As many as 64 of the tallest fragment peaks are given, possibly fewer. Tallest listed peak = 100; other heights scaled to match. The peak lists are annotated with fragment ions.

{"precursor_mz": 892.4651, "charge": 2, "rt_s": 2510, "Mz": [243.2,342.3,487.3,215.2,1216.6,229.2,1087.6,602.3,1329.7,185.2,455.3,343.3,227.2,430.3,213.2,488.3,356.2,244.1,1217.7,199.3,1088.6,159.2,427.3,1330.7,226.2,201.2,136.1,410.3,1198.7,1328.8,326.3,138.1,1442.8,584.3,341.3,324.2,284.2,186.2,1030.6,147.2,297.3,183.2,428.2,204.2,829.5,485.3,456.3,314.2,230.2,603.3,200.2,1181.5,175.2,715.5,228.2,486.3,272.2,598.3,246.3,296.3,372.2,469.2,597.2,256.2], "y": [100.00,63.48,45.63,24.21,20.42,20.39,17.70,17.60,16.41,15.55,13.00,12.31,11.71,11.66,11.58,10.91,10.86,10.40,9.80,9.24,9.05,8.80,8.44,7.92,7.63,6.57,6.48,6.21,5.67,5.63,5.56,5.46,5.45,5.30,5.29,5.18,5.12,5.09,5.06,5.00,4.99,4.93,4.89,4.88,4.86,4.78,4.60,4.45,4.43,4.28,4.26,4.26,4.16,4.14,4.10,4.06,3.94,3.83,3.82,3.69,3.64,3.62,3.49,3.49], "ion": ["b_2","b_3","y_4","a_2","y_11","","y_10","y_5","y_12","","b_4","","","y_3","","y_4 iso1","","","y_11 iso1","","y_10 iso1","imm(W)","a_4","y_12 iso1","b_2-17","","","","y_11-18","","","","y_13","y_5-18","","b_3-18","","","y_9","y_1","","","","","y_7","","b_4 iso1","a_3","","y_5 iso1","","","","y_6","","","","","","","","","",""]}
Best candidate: LEVIIEGSNNIDGPWK, almost certain
Mods: none
Molecular formula: C80H126N20O26
Monoisotopic mass: 1782.9152 Da
Precursor error: +0.2 ppm
Share of listed intensity explained: 66%
Cleavages seen: 12 of 15
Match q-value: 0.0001
Source protein: Lipase maturation factor (724741, A0A7M7G7I7)
Observed mass: 1782.916 Da

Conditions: Sampled organism(s): Apis mellifera. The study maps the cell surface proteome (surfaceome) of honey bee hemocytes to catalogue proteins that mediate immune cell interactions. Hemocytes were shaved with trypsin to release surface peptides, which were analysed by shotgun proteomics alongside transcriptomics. Recorded for this sample: material: hemocytes; extract: cell-surface tryptic shaving peptides. Proteins were subjected to digestion with trypsin. Run on Orbitrap Exploris 240, fragmented with HCD. Expect fragment mass errors of up to 0.5 m/z.